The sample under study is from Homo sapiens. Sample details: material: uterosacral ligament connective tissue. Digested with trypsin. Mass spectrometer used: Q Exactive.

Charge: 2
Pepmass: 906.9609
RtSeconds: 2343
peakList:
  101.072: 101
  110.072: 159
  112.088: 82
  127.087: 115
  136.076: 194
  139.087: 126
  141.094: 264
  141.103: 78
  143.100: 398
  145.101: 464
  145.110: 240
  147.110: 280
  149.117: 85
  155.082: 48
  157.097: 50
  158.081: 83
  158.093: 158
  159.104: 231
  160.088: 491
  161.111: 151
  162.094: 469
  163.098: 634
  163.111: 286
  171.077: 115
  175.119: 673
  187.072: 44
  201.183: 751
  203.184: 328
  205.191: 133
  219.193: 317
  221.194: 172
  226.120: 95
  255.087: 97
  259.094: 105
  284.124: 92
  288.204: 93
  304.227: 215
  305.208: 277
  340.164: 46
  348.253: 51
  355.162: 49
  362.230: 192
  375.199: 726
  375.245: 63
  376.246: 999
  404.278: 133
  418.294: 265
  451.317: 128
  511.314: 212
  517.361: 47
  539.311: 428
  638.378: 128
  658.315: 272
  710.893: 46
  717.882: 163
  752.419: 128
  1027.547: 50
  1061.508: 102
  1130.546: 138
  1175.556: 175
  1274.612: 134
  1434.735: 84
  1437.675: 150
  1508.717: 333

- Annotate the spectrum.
  y1 +R (175.119), y3 +AE (375.199), y6 +PAD (658.315), y9 +FQQ (1061.508), y10 +N (1175.556), y11 +V (1274.612), y12 +Y (1437.675), b1 +(itraq8)-A (376.246), b2 +Y (539.311), b3 +V (638.378), b4 +N (752.419), b6 +FQ (1027.547), y1-NH3 (158.093), a1 (348.253), a2 (511.314), internal PAD (284.124), internal PADA (355.162), imm Q (101.072), imm R-NH3 (112.088), imm Y (136.076)

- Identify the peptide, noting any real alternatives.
  (itraq8)-AYVNFQQPADAER (prob. 0.99)